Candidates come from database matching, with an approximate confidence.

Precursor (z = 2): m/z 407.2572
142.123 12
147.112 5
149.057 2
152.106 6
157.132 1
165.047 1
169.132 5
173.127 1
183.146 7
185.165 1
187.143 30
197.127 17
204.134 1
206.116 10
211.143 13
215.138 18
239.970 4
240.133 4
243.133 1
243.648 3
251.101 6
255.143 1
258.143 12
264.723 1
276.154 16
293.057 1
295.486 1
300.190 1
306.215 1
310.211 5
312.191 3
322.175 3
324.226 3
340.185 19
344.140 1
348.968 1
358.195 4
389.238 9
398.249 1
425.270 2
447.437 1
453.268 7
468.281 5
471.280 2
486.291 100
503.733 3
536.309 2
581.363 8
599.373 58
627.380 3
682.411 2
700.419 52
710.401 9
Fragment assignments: 147.11 y1; 183.15 LP-CO internal; 187.14 a2; 197.13 b2-H2O; 211.14 LP internal; 215.14 b2; 243.13 LE internal; 243.65 y4++; 258.14 y2-H2O; 276.15 y2; 300.19 y5++; 310.21 b3-H2O; 312.19 TLP internal; 322.18 PLE-H2O internal; 324.23 LPL internal; 340.19 PLE internal; 389.24 y3; 398.25 precursor-H2O++; 425.27 b4; 453.27 LPLE internal; 468.28 y4-H2O; 486.29 y4; 581.36 y5-H2O; 599.37 y5; 682.41 y6-H2O; 700.42 y6
Top candidate: LTLPLEK (prob. 0.90); alternatively ITLPLEK (prob. 0.05)
Modifications: none; Monoisotopic mass: 812.5008 Da; Bond coverage: 6 of 6; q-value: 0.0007; Observed mass: 812.500 Da

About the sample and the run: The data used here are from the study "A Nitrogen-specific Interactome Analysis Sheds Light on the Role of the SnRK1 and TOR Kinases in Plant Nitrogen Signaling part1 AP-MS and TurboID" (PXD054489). The analysed material came from Arabidopsis thaliana. Recorded for this sample: strain: PSB-D cell culture; material: cell suspension culture cells. The proteins had been digested by trypsin. What were the spectra measured on? Q Exactive.